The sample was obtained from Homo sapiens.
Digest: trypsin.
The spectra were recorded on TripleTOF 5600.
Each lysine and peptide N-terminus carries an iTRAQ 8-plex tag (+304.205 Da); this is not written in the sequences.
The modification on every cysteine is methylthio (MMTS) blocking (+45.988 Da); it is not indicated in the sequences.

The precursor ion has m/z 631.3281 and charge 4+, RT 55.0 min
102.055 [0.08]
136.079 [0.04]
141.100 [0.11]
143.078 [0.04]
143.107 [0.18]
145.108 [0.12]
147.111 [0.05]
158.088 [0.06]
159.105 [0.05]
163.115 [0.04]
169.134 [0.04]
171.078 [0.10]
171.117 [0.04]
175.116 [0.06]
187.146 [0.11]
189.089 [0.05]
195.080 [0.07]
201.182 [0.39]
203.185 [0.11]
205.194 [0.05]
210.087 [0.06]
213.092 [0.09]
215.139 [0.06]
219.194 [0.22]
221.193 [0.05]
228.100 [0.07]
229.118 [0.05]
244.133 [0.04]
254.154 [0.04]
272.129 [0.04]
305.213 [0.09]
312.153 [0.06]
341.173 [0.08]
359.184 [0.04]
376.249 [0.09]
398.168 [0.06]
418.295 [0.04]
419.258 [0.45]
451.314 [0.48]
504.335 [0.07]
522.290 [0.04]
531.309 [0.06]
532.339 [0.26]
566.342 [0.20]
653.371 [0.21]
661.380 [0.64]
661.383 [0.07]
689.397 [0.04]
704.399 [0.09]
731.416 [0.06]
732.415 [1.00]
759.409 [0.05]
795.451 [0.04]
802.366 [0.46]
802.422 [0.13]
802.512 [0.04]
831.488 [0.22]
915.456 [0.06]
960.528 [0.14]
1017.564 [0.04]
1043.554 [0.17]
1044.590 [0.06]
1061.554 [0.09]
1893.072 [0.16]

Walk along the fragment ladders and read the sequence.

The precursor appears at m/z 631.3281 with charge 4+; its neutral mass is 2521.283 Da.

Reading from the C-terminal end, the y series starts at water plus a proton (19.018):
y1 451.314: +432.296 = K(+304.21)
y2 566.342: +115.028 = D
y3 653.371: +87.029 = S
y4 802.366: +148.995 = C(+45.99)
y5 915.456: +113.090 = L/I
Between the last y ion and the whole peptide (MH+): 1606.83 = an unassigned stretch

b ladder (N-terminus first), start = proton (1.007):
b1 419.258: +418.251 = N with the terminal +304.21
b2 532.339: +113.081 = L/I
b3 661.383: +129.044 = E
b4 732.415: +71.032 = A
b5 831.488: +99.073 = V
b6 960.528: +129.040 = E

Joining the ladders at b 960.528 and y 915.456: 647.31 = an unassigned stretch

Together the steps give NLEAVE{647.31}LCSDK, with each open stretch written as its mass. L = Leu or Ile.

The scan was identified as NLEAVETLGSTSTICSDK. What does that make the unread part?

TLGSTST accounts for the 647.31 gap (calc. 647.313).
Its calculated mass is 2521.287 Da, and the precursor gives 2521.283.

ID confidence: near certain
Fragment annotation: 102.06: Imm-E, 187.15: TL-CO internal, 215.14: TL internal, 229.12: VE internal, 305.21: whole tag, 419.26: b1, 451.31: y1, 504.34: a2, 532.34: b2, 566.34: y2, 653.37: y3, 661.38: b3, 732.42: b4, 802.37: y4, 831.49: b5, 915.46: y5, 960.53: b6, 1043.55: b7-H2O